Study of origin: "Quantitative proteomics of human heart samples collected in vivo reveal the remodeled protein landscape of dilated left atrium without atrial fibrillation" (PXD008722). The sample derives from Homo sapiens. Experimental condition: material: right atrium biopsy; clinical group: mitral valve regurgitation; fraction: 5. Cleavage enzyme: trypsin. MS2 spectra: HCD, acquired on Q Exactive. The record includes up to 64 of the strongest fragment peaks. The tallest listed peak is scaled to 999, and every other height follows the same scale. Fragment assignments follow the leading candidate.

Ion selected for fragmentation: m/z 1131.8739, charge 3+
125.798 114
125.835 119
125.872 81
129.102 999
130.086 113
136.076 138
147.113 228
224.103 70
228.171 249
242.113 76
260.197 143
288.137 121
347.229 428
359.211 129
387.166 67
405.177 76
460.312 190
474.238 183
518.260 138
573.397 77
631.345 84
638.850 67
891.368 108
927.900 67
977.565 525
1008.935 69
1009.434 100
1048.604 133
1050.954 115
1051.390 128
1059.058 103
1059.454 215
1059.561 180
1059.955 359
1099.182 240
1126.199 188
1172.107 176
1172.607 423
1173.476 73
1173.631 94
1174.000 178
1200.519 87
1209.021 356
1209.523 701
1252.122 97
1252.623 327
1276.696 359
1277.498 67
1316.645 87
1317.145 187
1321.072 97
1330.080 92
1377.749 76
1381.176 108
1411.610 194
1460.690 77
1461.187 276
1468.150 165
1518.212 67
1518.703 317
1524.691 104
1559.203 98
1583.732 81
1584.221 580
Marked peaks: 129.10 y1-H2O | 1209.52 b20++ isotope | 977.57 y9 | 347.23 y3 | 1172.61 y21++ isotope | 1059.96 b17++ isotope | 1276.70 y12 | 1209.02 b20++ | 228.17 b2 | 147.11 y1 | 1059.45 b17++ | 460.31 y4 | 1126.20 prec-NH3+++ | 1317.15 y23++ isotope | 474.24 b4 | 1059.56 y19++ isotope | 1172.11 y21++ | 260.20 y2 | 136.08 immonium Y | 518.26 internal-PGSYL | 1048.60 y10 | 359.21 b3 | 1051.39 b8 | 1050.95 b17-NH3++ | 130.09 y1-NH3 | 891.37 b7 | 1059.06 y19++ | 1009.43 b16++ isotope | 1559.20 b27-NH3++ | 1321.07 b23-NH3++ | 1252.12 y22++ | 1200.52 b20-NH3++ | 1316.65 y23++ | 631.35 internal-PGSYLI | 1583.73 y27++ | 573.40 y5 | 1460.69 y25++ | 242.11 internal-PGS | 405.18 internal-PGSY | 1377.75 y13 | 224.10 internal-PGS-H2O | 1008.94 b16++ | 1277.50 b10 | 638.85 y12++ | 1518.21 y26++
Proposed sequence: VKMDC[+57.0215]QEC[+57.0215]PEGYRVTYTPMAPGSYLISIK
Assignment confidence: 99%
Not ruled out: none close
Mods: carbamidomethylation on C5 and carbamidomethylation on C8 | Calculated mass: 3392.5913 Da | Bonds covered: 16 of 28 | Protein match: Filamin-A (FLNA, P21333) | Neutral mass: 3392.600 Da | Stretches of unproven order: V1-K2, C5-Q6, P9-E10, G11-Y16, P18-M19, P21-Y24